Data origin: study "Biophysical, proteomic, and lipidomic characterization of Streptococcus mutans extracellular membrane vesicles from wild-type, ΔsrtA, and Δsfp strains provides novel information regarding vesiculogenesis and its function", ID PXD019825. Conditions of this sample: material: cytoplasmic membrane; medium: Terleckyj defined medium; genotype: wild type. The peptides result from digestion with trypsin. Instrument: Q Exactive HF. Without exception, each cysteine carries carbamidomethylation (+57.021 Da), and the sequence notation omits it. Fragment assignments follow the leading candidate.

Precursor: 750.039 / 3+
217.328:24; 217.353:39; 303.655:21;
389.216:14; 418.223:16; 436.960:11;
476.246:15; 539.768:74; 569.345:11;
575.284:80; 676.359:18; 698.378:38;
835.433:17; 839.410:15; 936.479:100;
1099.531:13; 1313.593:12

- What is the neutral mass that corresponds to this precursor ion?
  2247.095 Da = 3 × (m/z − 1.00728).

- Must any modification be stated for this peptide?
  Modifications to report: none.

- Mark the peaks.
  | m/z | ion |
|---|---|
| 389.22 | y4 |
| 476.25 | y5 +S |
| 676.36 | y7 +SL |
| 839.41 | y8 +Y |
| 936.48 | y9 +P |
| 1099.53 | y10 +Y |
| 569.35 | b5 |
| 698.38 | b6 +E |
| 835.43 | b7 +H |
| 418.22 | b7^2 |
| 539.77 | b9^2 +EN |
| 575.28 | b10^2 +A |

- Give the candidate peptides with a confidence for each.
  * RLGLEEHENAYPYSLSGGQK: 99%

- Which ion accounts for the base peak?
  m/z: 936.479 | Ion: y9 | Description: the last 9 residues (PYSLSGGQK), charge 1+

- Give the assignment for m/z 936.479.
  For m/z 936.479, the assignment is y9: the last 9 residues (PYSLSGGQK), charge 1+.